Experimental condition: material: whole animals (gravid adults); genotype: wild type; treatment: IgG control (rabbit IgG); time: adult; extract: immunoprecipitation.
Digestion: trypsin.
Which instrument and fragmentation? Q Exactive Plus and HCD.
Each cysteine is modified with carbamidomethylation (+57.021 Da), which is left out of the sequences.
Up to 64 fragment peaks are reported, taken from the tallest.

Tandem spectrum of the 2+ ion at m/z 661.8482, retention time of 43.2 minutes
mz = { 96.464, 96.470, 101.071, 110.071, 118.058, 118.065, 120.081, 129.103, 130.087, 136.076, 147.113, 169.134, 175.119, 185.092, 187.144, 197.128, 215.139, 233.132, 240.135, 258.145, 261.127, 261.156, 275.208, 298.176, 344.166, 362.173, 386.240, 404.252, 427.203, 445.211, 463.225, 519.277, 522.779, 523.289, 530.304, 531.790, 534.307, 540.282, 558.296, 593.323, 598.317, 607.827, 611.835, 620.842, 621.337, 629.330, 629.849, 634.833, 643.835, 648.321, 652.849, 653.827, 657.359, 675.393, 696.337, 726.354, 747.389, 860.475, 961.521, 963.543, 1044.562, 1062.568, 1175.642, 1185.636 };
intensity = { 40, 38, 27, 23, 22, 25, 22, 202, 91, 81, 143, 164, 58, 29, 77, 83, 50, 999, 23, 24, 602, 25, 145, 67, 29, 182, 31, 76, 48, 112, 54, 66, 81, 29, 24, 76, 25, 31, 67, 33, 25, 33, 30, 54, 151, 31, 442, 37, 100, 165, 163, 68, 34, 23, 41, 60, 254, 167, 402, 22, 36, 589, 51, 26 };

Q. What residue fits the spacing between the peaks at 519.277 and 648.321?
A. The gap comes to 129.044. The residue that fits is glutamate (E), residue mass 129.043.

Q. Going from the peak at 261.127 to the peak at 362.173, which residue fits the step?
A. For a gap of 101.046, the match is threonine (T), with residue mass 101.048.

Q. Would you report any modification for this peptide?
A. Yes, it bears oxidation on M1.

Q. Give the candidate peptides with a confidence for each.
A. M(+15.99)LTTLVEDEKK
Probability: 0.99

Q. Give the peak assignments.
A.
m/z 129.10: y1-H2O
m/z 130.09: y1-NH3
m/z 147.11: y1
m/z 187.14: int LT-CO
m/z 197.13: b2-CH4SO
m/z 215.14: int LT
m/z 233.13: a2
m/z 240.14: int EK-H2O
m/z 258.15: int EK
m/z 261.13: b2
m/z 275.21: y2
m/z 298.18: b3-CH4SO
m/z 344.17: b3-H2O
m/z 362.17: b3
m/z 386.24: y3-H2O
m/z 404.25: y3
m/z 445.21: b4-H2O
m/z 463.23: b4
m/z 519.28: y4
m/z 522.78: y9-H2O²⁺
m/z 531.79: y9²⁺
m/z 558.30: b5-H2O
m/z 629.85: prec-CH4SO²⁺
m/z 648.32: y5
m/z 652.85: prec-H2O²⁺
m/z 657.36: b6-H2O
m/z 747.39: y6
m/z 860.48: y7
m/z 961.52: y8
m/z 1044.56: y9-H2O
m/z 1062.57: y9
m/z 1175.64: y10

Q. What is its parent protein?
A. 26S proteasome non-ATPase regulatory subunit 2 (WBGene00098470, A0A2A6CAQ7, Pristionchus pacificus), residues 867 to 877.

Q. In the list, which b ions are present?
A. b2, b3 and b4.

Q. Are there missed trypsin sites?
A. The enzyme failed to cut after K10, giving a count of 1.

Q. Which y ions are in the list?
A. y1, y2, y3, y4, y5, y6, y7, y8, y9 and y10.